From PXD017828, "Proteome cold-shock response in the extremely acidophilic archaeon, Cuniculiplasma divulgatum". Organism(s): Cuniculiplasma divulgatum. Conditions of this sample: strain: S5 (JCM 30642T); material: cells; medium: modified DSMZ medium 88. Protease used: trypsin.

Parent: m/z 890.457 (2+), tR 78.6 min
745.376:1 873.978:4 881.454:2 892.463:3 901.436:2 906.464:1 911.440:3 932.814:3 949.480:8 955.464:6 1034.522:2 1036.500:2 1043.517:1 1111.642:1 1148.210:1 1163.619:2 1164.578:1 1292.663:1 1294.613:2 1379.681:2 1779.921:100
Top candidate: SLSISELTGFDDLLGGR - 0.90
Monoisotopic mass: 1778.9050 Da
Protein: Bifunctional phosphoribosylaminoimidazolecarboxamide formyltransferase/IMP cyclohydrolase (CPM_0005, A0A1N5RY64)
Location: 44-60
Fragment matches: 881.45 (p-H2O++), 892.46 (y8), 949.48 (y9), 1163.62 (y11), 1292.66 (y12), 1379.68 (y13), 1779.92 (p)